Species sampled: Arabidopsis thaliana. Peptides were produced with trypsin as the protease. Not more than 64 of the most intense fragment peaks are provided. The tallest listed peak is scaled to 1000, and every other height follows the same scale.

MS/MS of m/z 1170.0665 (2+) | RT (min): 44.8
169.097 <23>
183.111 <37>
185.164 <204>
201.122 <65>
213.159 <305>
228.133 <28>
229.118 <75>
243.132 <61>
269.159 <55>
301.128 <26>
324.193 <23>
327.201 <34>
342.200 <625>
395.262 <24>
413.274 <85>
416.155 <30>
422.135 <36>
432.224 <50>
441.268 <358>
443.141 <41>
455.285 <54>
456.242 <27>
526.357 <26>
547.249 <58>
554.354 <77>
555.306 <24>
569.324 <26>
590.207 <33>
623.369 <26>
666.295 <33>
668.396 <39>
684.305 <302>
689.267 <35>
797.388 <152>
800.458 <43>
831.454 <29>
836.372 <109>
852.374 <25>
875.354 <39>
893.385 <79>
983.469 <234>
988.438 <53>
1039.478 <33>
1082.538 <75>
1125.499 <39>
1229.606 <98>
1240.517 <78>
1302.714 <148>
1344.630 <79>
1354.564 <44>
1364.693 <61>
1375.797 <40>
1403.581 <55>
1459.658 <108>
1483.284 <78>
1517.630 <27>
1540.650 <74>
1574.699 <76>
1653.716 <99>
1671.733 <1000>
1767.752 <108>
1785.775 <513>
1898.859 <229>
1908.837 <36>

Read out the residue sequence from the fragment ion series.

Precursor: m/z 1170.0665; charge: 2+; neutral mass: 2338.118 Da.

Here is the y series, read from the C-terminus and starting from water plus a proton (19.018):
y2 269.159: +250.141 = possibly H + L/I (order not shown)
y3 432.224: +163.065 = Y
y4 547.249: +115.025 = D
y5 684.305: +137.056 = H
y6 797.388: +113.083 = L/I
y7 983.469: +186.081 = W
y8 1082.538: +99.069 = V
y9 1229.606: +147.068 = F
y10 1344.630: +115.024 = D
y11 1459.658: +115.028 = D
y13 1671.733: +212.075 = possibly D + P (order not shown)
y14 1785.775: +114.042 = N
y15 1898.859: +113.084 = L/I
Delta (MH+ - last y): 440.27 = a gap, left open

b series, read from the N-terminus, beginning at a proton (1.007):
b2 213.159: +212.152 = possibly L/I + V (order not shown)
b3 342.200: +129.041 = E
b4 441.268: +99.068 = V
b5 554.354: +113.086 = L/I
b6 668.396: +114.042 = N

So far the sequence reads (212.152 Da)EVLN(212.075 Da)DDFVWLHDY(250.141 Da), with masses in place of the unread parts. L stands for leucine or isoleucine, which have the same mass.

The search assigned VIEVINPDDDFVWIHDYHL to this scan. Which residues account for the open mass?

212.152 Da is VI, whose residues add up to 212.152.
212.075 Da is PD, whose residues add up to 212.080.
250.141 Da is HL, whose residues add up to 250.143.
Calculated mass 2338.127 Da; observed 2338.118 Da.

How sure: 99%
Fragment annotation:
185.164  a_2
201.122  int. EV-CO
213.159  b_2
228.133  int. IN
229.118  int. EV
243.132  int. IE
269.159  y_2
301.128  int. YH
324.193  b_3-H2O
327.201  int. VIN
342.200  b_3
413.274  a_4
416.155  int. HDY
432.224  y_3
441.268  b_4
443.141  int. PDDD
455.285  int. IEVI
456.242  int. EVIN
526.357  a_5
547.249  y_4
554.354  b_5
590.207  int. PDDDF
666.295  y_5-H2O
668.396  b_6
684.305  y_5
797.388  y_6
836.372  y_13^2
893.385  y_14^2
983.469  y_7
1082.538  y_8
1229.606  y_9
1344.630  y_10
1459.658  y_11
1653.716  y_13-H2O
1671.733  y_13
1767.752  y_14-H2O
1785.775  y_14
1898.859  y_15